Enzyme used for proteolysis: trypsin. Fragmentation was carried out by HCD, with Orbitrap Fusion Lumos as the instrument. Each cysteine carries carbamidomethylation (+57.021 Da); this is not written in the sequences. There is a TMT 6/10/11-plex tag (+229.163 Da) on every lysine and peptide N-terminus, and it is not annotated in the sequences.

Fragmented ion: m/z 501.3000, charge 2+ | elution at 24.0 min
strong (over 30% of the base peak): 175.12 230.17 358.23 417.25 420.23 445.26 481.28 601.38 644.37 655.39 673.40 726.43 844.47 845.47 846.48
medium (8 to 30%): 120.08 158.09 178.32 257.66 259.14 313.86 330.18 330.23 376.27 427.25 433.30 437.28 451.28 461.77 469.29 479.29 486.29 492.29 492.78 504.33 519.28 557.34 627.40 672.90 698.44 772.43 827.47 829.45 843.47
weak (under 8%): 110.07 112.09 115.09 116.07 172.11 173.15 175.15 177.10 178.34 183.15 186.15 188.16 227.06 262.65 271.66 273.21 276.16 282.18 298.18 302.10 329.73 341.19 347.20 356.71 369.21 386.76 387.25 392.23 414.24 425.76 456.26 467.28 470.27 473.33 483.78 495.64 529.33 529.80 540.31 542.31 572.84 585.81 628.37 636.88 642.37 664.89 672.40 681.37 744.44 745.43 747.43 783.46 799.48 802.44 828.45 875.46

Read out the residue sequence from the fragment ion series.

Precursor m/z 501.3000, charge 2+, neutral mass 1000.585 Da.

y-ion series, C-terminus onward, starting at 19.018 (water plus a proton):
y1 175.12: +156.10 = R
y2 276.16: +101.04 = T
y3 347.20: +71.04 = A
y5 557.34: +210.14 = a gap consistent with L/I + P
y6 644.37: +87.03 = S
Step from the final y ion to the whole peptide (MH+): 357.22 = Q with the terminal +229.16

b-ion series, N-terminus onward, starting at 1.007 (a proton):
b1 358.23: +357.22 = Q with the terminal +229.16
b2 445.26: +87.03 = S
b3 542.31: +97.05 = P
b4 655.39: +113.08 = L/I
b5 726.43: +71.04 = A
b6 827.47: +101.04 = T
Going from the last b ion to the whole peptide (MH+ minus water): 156.11 = R

Matched to QSPLATR, 1000.587 Da calc. Caveat: nothing in these steps tells L from I.

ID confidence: firm, 99%
Explained peaks:
  112.09 immonium R-NH3
  158.09 y1-NH3
  175.12 y1
  230.17 tag ion
  259.14 y2-NH3
  276.16 y2
  282.18 int(PLA)
  298.18 int(SPL)
  330.18 y3-NH3
  330.23 a1
  347.20 y3
  358.23 b1
  427.25 b2-H2O
  445.26 b2
  492.29 precursor-H2O²⁺
  492.78 precursor-NH3²⁺
  540.31 y5-NH3
  542.31 b3
  557.34 y5
  627.40 a4
  644.37 y6
  655.39 b4
  698.44 a5
  726.43 b5
  799.48 a6
  827.47 b6